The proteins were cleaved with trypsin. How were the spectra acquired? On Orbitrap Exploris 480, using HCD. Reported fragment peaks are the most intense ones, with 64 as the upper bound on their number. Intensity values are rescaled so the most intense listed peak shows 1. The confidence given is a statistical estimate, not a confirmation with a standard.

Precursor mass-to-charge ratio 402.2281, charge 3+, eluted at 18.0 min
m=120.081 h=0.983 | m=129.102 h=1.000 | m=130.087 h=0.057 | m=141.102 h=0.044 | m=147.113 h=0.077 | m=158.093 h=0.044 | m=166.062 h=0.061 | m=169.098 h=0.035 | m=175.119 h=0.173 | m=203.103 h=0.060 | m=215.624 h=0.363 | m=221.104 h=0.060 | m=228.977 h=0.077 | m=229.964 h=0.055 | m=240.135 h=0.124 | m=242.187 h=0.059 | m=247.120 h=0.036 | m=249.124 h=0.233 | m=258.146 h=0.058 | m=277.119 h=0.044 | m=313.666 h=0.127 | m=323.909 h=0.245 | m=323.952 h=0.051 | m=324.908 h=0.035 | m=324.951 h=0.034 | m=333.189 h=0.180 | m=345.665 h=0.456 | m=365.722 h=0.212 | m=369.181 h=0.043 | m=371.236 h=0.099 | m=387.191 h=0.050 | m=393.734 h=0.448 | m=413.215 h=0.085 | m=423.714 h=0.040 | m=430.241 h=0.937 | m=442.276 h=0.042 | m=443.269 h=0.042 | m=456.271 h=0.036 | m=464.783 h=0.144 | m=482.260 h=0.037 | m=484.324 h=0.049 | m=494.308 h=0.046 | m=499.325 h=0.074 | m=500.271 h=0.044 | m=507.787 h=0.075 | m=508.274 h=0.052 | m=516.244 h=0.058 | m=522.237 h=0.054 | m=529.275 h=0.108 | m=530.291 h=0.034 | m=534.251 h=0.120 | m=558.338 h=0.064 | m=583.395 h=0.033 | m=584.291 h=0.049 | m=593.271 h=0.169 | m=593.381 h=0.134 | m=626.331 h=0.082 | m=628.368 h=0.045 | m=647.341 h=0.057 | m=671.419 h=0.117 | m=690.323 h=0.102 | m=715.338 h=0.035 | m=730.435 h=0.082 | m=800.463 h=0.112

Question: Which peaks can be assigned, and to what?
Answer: 175.119 y1; 333.189 y3; 430.241 y4; 215.624 y4(2+); 558.338 y5; 671.419 y6; 800.463 y7; 464.783 y8(2+); 277.119 b2; 534.251 b4; 647.341 b5; 158.093 y1-NH3; 413.215 y4-NH3; 456.271 y8-NH3(2+); 516.244 b4-H2O; 249.124 a2; 240.135 internal-EK-H2O; 242.187 internal-LK; 258.146 internal-EK; 499.325 internal-KELK; 500.271 internal-EKEL; 120.081 immonium F

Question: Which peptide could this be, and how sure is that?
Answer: FEKELKPGTR
Est. probability: 99%

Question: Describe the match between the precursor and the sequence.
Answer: The calculated m/z comes out at 402.2277, for an error of +1.1 ppm.